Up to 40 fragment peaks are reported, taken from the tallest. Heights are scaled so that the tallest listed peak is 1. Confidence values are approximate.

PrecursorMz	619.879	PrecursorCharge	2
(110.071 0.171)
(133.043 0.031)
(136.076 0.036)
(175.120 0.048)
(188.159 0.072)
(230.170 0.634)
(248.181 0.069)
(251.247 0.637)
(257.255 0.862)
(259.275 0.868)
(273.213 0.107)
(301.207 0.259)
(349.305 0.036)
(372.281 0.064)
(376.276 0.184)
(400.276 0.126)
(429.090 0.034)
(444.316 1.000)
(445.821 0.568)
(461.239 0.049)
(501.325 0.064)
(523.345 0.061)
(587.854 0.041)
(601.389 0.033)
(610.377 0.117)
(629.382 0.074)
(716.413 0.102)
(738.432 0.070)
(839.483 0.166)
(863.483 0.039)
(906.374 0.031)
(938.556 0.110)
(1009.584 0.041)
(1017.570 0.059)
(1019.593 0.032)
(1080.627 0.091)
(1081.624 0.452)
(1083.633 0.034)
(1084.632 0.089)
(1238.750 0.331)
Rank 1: [+229.1629]-AVTQSFK[+229.1629]
Conf.: very high
Modifications: a TMT 6/10/11-plex tag on the N-terminus and a TMT 6/10/11-plex tag on K7 | Theoretical neutral mass: 1237.7436 Da | Cleavages seen: 6 of 6 | Precursor neutral mass: 1237.743 Da
Annotated peaks:
376.276: y1
523.345: y2
610.377: y3
738.432: y4
839.483: y5
938.556: y6
301.207: b1
400.276: b2
501.325: b3
629.382: b4
716.413: b5
863.483: b6
273.213: a1
372.281: a2
601.389: a4
1238.750: p
230.170: whole tag

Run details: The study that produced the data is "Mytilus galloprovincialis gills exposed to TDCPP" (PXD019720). organism=Mytilus galloprovincialis. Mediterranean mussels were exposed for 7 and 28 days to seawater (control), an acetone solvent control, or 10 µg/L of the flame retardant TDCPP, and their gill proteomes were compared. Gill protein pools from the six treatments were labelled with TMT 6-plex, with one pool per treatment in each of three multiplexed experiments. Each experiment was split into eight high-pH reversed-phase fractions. The sample: run type: fraction series; material: gills; mixed conditions: control, solvent control (acetone) and TDCPP 10 µg/L at 7 and 28 days; extract: high pH reversed-phase peptide fraction; fraction: fraction 7. Enzymatic digestion was performed using trypsin. Acquired on LTQ Orbitrap Elite.